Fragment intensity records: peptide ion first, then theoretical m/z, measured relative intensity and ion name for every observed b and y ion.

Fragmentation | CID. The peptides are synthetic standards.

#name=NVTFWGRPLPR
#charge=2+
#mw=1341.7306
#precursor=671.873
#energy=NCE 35
# MZ,Abund,Ion
214.119,110,b2
272.172,151,y2
315.166,102,b3
319.708,19,y5 2+
348.219,25,y6 2+
385.256,35,y3
431.222,35,b7 2+
441.259,116,y7 2+
462.235,43,b4
482.309,999,y4
514.793,203,y8 2+
536.290,36,b9 2+
565.317,396,y9 2+
614.851,300,y10 2+
638.410,200,y5
648.314,318,b5
695.431,127,y6
705.336,82,b6
861.437,771,b7
881.510,156,y7
958.489,122,b8
1028.579,77,y8
1071.573,496,b9
1129.626,101,y9
1168.626,263,b10
1228.695,12,y10

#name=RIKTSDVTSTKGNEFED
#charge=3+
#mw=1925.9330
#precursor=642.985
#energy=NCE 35
# MZ,Abund,Ion
250.171,3,b4 2+
263.087,34,y2
270.192,17,b2
293.687,5,b5 2+
351.201,47,b6 2+
398.287,17,b3
400.735,108,b7 2+
410.156,42,y3
419.682,6,y7 2+
451.259,89,b8 2+
470.206,6,y8 2+
494.775,54,b9 2+
499.335,11,b4
513.722,12,y9 2+
539.198,11,y4
545.299,39,b10 2+
564.246,11,y10 2+
609.346,163,b11 2+
637.857,1,b12 2+
653.241,3,y5
671.294,3,y12 2+
694.878,94,b13 2+
701.394,44,b6
710.263,33,y6
714.810,3,y13 2+
759.400,252,b14 2+
765.334,9,y14 2+
800.462,50,b7
829.381,5,y15 2+
832.934,999,b15 2+
838.358,36,y7
885.923,1,y16 2+
897.455,320,b16 2+
901.510,15,b8
939.405,44,y8
988.542,9,b9
1026.438,80,y9
1089.590,8,b10
1127.485,68,y10
1217.685,1,b11
1226.554,14,y11
1274.706,1,b12
1341.580,1,y12

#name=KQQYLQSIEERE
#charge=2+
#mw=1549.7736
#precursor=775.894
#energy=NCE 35
# MZ,Abund,Ion
257.161,113,b2
304.162,224,y2
385.219,60,b3
395.216,1,b6 2+
433.204,595,y3
445.714,4,y7 2+
495.274,3,b8 2+
502.256,10,y8 2+
548.283,67,b4
562.247,559,y4
583.788,10,y9 2+
624.317,9,b10 2+
661.367,242,b5
675.331,281,y5
711.847,473,y11 2+
762.363,999,y6
789.425,122,b6
876.457,66,b7
890.421,908,y7
989.541,184,b8
1003.505,832,y8
1118.584,406,b9
1166.569,901,y9
1247.627,151,b10
1294.627,997,y10
1403.728,3,b11
1422.686,364,y11

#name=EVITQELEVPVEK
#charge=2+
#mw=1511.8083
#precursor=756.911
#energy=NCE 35
# MZ,Abund,Ion
229.118,11,b2
276.155,25,y2
342.202,21,b3
375.224,8,y3
407.239,14,y7 2+
443.250,23,b4
471.761,24,y8 2+
472.277,999,y4
571.309,249,b5
571.345,249,y5
586.314,58,y10 2+
642.856,98,y11 2+
692.390,4,y12 2+
700.351,237,b6
700.388,237,y6
813.435,208,b7
813.472,208,y7
942.478,300,b8
942.514,300,y8
1041.546,552,b9
1070.573,65,y9
1138.599,5,b10
1171.620,113,y10
1237.667,25,b11
1284.705,31,y11
1366.710,38,b12
1383.773,1,y12

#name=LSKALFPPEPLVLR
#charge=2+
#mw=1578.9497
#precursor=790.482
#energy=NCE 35
# MZ,Abund,Ion
288.203,20,y2
329.218,17,b3
379.234,54,b7 2+
387.271,12,y3
400.255,22,b4
412.255,6,y7 2+
492.282,59,b9 2+
500.355,8,y4
513.340,82,b5
534.316,19,y9 2+
597.350,38,b11 2+
597.408,38,y5
626.377,15,y11 2+
646.884,23,b12 2+
660.408,524,b6
690.424,50,y12 2+
703.426,31,b13 2+
726.451,88,y6
733.940,68,y13 2+
757.461,111,b7
823.504,33,y7
854.513,19,b8
920.556,999,y8
983.556,23,b9
1067.625,285,y9
1080.609,14,b10
1180.709,59,y10
1193.693,18,b11
1251.746,44,y11
1292.761,8,b12
1379.841,6,y12
1405.845,23,b13
1466.873,2,y13

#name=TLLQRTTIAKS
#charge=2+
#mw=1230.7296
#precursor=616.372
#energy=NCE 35
# MZ,Abund,Ion
215.139,62,b2
234.145,68,y2
260.160,5,y5 2+
305.182,62,y3
306.695,1,b5 2+
328.223,33,b3
357.219,10,b6 2+
407.743,12,b7 2+
418.266,29,y4
452.764,27,y8 2+
456.282,45,b4
464.285,16,b8 2+
499.803,28,b9 2+
509.306,136,y9 2+
519.314,29,y5
563.851,399,b10 2+
565.848,35,y10 2+
620.361,1,y6
713.430,71,b6
776.462,46,y7
814.478,127,b7
904.521,70,y8
927.562,557,b8
998.599,999,b9
1017.605,89,y9
1126.694,8,b10

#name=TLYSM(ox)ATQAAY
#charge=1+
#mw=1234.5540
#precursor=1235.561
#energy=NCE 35
# MZ,Abund,Ion
378.202,5,b3
452.214,10,y4
465.234,6,b4
553.262,8,y5
612.270,18,b5
624.299,20,y6
683.307,75,b6
771.334,29,y7
784.355,113,b7
858.366,87,y8
912.413,253,b8
983.450,665,b9
1021.430,86,y9
1054.487,999,b10
1134.514,1,y10

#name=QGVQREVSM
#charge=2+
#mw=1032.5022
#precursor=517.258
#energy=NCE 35
# MZ,Abund,Ion
150.058,90,y1
186.087,22,b2
237.090,999,y2
285.156,136,b3
285.161,136,b5 2+
311.155,3,y5 2+
336.159,55,y3
349.683,60,b6 2+
375.184,21,y6 2+
399.217,211,b7 2+
413.214,32,b4
424.718,200,y7 2+
442.733,503,b8 2+
453.229,48,y8 2+
465.201,31,y4
569.315,29,b5
621.302,220,y5
698.358,77,b6
749.361,213,y6
797.426,602,b7
848.429,58,y7
884.458,96,b8
905.451,48,y8

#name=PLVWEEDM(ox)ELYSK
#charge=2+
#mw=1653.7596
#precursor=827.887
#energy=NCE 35
# MZ,Abund,Ion
234.145,16,y2
310.213,220,b3
393.689,11,y6 2+
397.208,173,y3
451.202,5,y7 2+
496.292,100,b4
510.292,101,y4
580.245,20,y9 2+
625.334,168,b5
639.335,77,y5
673.284,56,y10 2+
722.819,80,y11 2+
754.377,156,b6
779.361,36,y12 2+
786.370,165,y6
869.404,120,b7
901.397,180,y7
1016.439,32,b8
1030.440,482,y8
1145.482,122,b9
1159.482,580,y9
1258.566,239,b10
1345.562,999,y10
1421.629,197,b11
1444.630,429,y11
1508.661,50,b12
1557.714,43,y12

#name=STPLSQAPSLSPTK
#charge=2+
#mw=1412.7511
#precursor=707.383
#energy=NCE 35
# MZ,Abund,Ion
248.160,2,y2
286.140,1,b3
345.213,34,y3
399.224,12,b4
432.245,55,y4
486.256,7,b5
545.329,3,y5
564.817,2,y11 2+
613.343,999,y12 2+
632.361,6,y6
663.867,3,y13 2+
685.352,47,b7
729.414,130,y7
782.404,3,b8
800.451,77,y8
869.436,1,b9
928.510,37,y9
982.520,42,b10
1015.542,56,y10
1069.552,39,b11
1128.626,5,y11
1166.605,1,b12
1225.679,18,y12
1267.653,5,b13

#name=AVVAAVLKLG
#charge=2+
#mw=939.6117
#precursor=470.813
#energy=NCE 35
# MZ,Abund,Ion
171.113,47,b2
189.123,422,y2
270.181,76,b3
317.218,243,y3
336.226,2,y7 2+
341.218,130,b4
376.755,736,b8 2+
385.760,102,y8 2+
412.255,162,b5
430.302,137,y4
433.297,596,b9 2+
435.295,8,y9 2+
511.324,167,b6
529.371,163,y5
600.408,175,y6
624.408,419,b7
671.445,125,y7
752.503,999,b8
770.513,111,y8
865.587,27,b9

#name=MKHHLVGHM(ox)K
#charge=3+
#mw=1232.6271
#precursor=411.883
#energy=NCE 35
# MZ,Abund,Ion
147.113,11,y1
147.578,11,y2 2+
216.107,6,y3 2+
244.618,9,y4 2+
260.143,111,b2
294.148,25,y2
294.152,25,y5 2+
324.176,353,b5 2+
350.694,75,y6 2+
373.710,298,b6 2+
419.224,92,y7 2+
431.207,27,y3
470.750,94,b8 2+
487.753,999,y8 2+
488.229,999,y4
534.261,21,b4
544.268,80,b9 2+
551.801,108,y9 2+
587.297,148,y5
700.381,44,y6
837.440,6,y7

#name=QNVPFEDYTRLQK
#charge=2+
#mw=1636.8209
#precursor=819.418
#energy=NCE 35
# MZ,Abund,Ion
243.109,36,b2
275.171,28,y2
342.177,173,b3
388.255,62,y3
439.230,8,b4
462.251,5,y7 2+
526.772,26,y8 2+
544.357,50,y4
586.298,12,b5
600.306,15,y9 2+
625.794,32,b10 2+
645.404,79,y5
648.833,757,y10 2+
682.336,28,b11 2+
698.367,280,y11 2+
715.341,42,b6
746.365,313,b12 2+
755.388,294,y12 2+
808.468,249,y6
830.368,21,b7
923.495,215,y7
993.431,15,b8
1052.537,104,y8
1094.479,15,b9
1199.605,33,y9
1250.580,39,b10
1296.658,999,y10
1363.664,81,b11
1395.727,36,y11
1491.723,34,b12
1509.770,10,y12